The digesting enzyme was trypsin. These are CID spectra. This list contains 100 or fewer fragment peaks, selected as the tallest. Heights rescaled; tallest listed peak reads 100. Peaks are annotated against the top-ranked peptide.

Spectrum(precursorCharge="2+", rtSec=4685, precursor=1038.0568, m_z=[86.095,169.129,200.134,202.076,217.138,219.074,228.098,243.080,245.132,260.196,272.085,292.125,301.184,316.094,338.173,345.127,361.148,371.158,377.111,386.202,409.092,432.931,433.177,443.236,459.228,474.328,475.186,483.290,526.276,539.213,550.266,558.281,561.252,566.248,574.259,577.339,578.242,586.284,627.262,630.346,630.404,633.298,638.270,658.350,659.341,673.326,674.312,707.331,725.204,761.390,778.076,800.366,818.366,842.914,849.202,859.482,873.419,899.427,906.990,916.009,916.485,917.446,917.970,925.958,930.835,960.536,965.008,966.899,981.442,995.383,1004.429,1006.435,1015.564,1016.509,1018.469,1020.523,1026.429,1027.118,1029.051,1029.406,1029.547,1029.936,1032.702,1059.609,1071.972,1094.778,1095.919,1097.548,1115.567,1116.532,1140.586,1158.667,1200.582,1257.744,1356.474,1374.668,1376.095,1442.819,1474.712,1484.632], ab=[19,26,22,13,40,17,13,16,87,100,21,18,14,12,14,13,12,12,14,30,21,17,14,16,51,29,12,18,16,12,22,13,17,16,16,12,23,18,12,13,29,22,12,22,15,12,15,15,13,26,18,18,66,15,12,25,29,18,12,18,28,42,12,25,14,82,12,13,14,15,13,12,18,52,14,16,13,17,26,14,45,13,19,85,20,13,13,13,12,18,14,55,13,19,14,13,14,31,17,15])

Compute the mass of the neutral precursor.
Subtract 1.00728 from the m/z and multiply the result by 2: 2074.099 Da.

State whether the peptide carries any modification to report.
No, nothing to report.

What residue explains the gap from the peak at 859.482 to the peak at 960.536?
gap=101.054; residue=threonine (T); residue mass=101.048

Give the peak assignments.
| m/z | ion |
|---|---|
| 86.10 | immonium L/I |
| 217.14 | a_2 |
| 245.13 | b_2 |
| 260.20 | y_2 |
| 459.23 | b_4 |
| 474.33 | y_4 |
| 633.30 | b_6 |
| 800.37 | b_8-H2O |
| 818.37 | b_8 |
| 859.48 | y_8 |
| 899.43 | b_9-H2O |
| 906.99 | y_18-H2O(2+) |
| 916.01 | y_18(2+) |
| 917.45 | b_9 |
| 960.54 | y_9 |
| 1016.51 | b_10 |
| 1029.05 | precursor-H2O(2+) |
| 1029.55 | precursor-NH3(2+) |
| 1059.61 | y_10 |
| 1097.55 | b_11-H2O |
| 1115.57 | b_11 |
| 1158.67 | y_11 |
| 1257.74 | y_12 |
| 1442.82 | y_14 |

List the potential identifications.
* MLVDSSGQVVVTNDGVTILK | 99%

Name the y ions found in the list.
y2, y4, y8, y9, y10, y11, y12, y14 and y18.

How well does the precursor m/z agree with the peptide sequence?
Error +0.5 ppm vs. calculated m/z 1038.0563.

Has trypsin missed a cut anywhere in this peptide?
The peptide contains none.

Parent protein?
Thermosome, alpha subunit (thsA, I3R0X3), residues 53 to 72 (other genes whose proteins hold it: 1).